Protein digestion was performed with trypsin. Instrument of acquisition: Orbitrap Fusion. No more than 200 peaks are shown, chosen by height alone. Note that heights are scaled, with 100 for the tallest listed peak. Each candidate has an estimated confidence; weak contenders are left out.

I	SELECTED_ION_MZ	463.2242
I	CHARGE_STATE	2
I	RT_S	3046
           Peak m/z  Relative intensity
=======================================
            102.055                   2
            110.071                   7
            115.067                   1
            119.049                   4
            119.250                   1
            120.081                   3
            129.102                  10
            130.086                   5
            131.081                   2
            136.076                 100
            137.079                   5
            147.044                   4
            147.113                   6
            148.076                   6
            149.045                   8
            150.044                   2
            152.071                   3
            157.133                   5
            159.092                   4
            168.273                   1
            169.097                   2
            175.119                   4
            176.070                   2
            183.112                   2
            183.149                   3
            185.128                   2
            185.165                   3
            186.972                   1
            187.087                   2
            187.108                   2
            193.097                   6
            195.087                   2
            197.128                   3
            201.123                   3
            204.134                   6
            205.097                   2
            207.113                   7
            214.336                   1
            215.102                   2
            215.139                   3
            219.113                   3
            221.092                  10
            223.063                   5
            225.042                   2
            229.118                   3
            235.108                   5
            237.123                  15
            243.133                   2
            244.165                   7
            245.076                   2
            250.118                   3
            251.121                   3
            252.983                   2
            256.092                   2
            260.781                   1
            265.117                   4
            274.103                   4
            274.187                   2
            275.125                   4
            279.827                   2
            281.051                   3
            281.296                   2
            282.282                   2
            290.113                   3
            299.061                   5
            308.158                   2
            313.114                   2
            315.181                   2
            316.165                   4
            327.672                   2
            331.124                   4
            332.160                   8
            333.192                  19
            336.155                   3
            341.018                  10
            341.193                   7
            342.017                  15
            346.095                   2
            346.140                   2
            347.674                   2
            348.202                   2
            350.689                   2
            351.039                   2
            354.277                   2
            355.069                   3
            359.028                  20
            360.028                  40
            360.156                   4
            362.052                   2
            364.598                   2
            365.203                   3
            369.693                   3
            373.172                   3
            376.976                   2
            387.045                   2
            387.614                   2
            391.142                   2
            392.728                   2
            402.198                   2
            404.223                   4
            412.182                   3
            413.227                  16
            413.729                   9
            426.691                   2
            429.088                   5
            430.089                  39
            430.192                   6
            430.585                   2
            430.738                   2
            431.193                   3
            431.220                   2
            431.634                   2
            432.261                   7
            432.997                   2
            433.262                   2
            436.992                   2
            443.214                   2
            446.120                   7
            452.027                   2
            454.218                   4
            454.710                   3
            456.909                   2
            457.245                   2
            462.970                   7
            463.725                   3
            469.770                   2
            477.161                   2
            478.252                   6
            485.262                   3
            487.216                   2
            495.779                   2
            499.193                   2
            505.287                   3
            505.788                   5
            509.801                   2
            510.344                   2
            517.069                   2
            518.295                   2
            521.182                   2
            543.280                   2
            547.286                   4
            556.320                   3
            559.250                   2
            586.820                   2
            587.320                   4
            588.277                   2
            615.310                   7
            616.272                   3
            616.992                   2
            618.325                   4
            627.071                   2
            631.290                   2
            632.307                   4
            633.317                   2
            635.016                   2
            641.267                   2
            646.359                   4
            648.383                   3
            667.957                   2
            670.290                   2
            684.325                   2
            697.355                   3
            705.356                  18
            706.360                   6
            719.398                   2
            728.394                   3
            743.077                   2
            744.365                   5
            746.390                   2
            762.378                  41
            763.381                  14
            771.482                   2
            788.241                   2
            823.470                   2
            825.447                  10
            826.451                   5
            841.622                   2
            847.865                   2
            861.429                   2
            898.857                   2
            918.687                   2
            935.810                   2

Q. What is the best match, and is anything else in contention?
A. {"YGSADVWK": "confident"}

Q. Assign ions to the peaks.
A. 147.113 is y1, 333.192 is y2, 432.261 is y3, 547.286 is y4, 618.325 is y5, 705.356 is y6, 762.378 is y7, 221.092 is b2, 129.102 is y1-H2O, 130.086 is y1-NH3, 315.181 is y2-H2O, 316.165 is y2-NH3, 744.365 is y7-H2O, 290.113 is b3-H2O, 193.097 is a2, 454.218 is p-H2O 2+, 454.710 is p-NH3 2+, 256.092 is SAD-H2O internal, 274.103 is SAD internal, 331.124 is GSAD internal, 373.172 is SADV internal, 136.076 is immonium Y, 159.092 is immonium W, 137.079 is immonium Y 13C, 433.262 is y3 13C, 706.360 is y6 13C, 763.381 is y7 13C

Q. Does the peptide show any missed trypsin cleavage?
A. Zero.

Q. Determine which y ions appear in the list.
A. y1, y2, y3, y4, y5, y6 and y7.